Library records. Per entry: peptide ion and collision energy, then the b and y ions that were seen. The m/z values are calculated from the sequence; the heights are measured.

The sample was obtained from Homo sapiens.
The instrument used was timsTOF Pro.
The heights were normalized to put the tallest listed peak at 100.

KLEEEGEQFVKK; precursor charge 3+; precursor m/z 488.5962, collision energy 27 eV
275.208 23 y2
343.671 81 b6++
500.271 18 b4
521.345 62 y4
611.801 100 y10++
629.314 85 b5
649.403 57 y5
686.336 64 b6
778.446 87 y6
815.378 88 b7
835.467 94 y7
1222.595 80 y10

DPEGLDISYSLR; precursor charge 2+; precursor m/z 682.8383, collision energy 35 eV
213.087 11 b2
288.203 7 y2
342.130 26 b3
375.235 8 y3
399.151 12 b4
512.235 31 b5
538.298 13 y4
625.330 52 y5
627.262 32 b6
738.414 72 y6
740.346 9 b7
827.378 3 b8
853.441 100 y7
966.525 28 y8
990.441 1 b9
1023.547 72 y9
1077.474 5 b10
1152.589 25 y10
1249.642 5 y11

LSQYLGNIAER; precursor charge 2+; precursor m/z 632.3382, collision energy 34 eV
329.182 28 b3
375.199 26 y3
492.245 29 b4
602.326 43 y5
605.329 52 b5
659.347 100 y6
772.431 41 y7
935.495 28 y8
1063.553 27 y9
1150.585 12 y10

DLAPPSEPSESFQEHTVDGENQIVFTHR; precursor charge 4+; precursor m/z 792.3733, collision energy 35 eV
413.226 26 y3
560.294 23 y4
572.299 32 y9++
659.362 100 y5
758.381 19 y13++
772.446 28 y6
900.505 38 y7
926.423 44 b17++
1014.548 26 y8
1198.020 33 b22++
1229.075 45 y21++
1257.563 35 b12
1315.639 27 y11
1515.755 21 y13

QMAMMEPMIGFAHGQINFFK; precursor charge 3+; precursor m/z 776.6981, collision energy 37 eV
260.106 49 b2
331.143 31 b3
441.250 33 y3
462.184 27 b4
555.293 47 y4
633.325 43 y11++
668.377 47 y5
689.867 61 y12++
722.267 67 b6
755.387 47 y13++
796.435 17 y6
803.914 50 y14++
853.457 40 y7
868.435 36 y15++
887.401 29 b16++
933.955 59 y16++
990.516 100 y8
999.475 45 y17++
1034.994 66 y18++
1061.553 54 y9
1091.491 61 b19++
1100.514 62 y19++
1208.621 13 y10
1265.643 27 y11
1378.727 44 y12

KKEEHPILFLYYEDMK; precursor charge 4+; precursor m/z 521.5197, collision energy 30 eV
393.180 23 y3
488.285 86 b8++
522.223 48 y4
561.819 88 b9++
618.361 49 b10++
652.341 56 b5
685.286 68 y5
848.349 100 y6
862.478 51 b7
975.562 36 b8
1122.631 38 b9

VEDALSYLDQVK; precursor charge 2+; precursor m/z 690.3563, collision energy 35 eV
374.240 49 y3
415.182 57 b4
489.267 40 y4
602.351 51 y5
615.298 32 b6
765.414 38 y6
852.446 47 y7
965.530 100 y8
1006.473 27 b9
1036.567 28 y9
1151.594 49 y10
1280.637 48 y11

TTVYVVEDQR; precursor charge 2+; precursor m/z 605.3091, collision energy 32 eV
303.178 75 y2
465.234 86 b4
547.247 87 y4
646.315 63 y5
663.371 89 b6
745.384 100 y6
908.447 31 y7
1007.516 18 y8

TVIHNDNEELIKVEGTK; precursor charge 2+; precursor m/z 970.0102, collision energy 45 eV
774.472 100 y7
794.379 19 b7
887.556 33 y8
1016.599 88 y9
1052.464 76 b9
1145.641 78 y10

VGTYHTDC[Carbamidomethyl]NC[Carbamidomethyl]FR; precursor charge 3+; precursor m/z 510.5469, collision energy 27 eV
555.216 71 y8++
596.261 17 y4
636.748 58 y9++
678.261 25 b11++
687.272 52 y10++
715.782 96 y11++
756.292 43 y5
774.342 28 b7
871.319 46 y6
972.366 100 y7
1109.425 27 y8

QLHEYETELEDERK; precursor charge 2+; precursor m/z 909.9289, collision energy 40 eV
379.209 100 b3
432.257 60 y3
508.251 80 b4
800.357 52 b6
901.405 42 b7
918.453 59 y7
1019.500 77 y8
1311.606 63 y10
1440.649 73 y11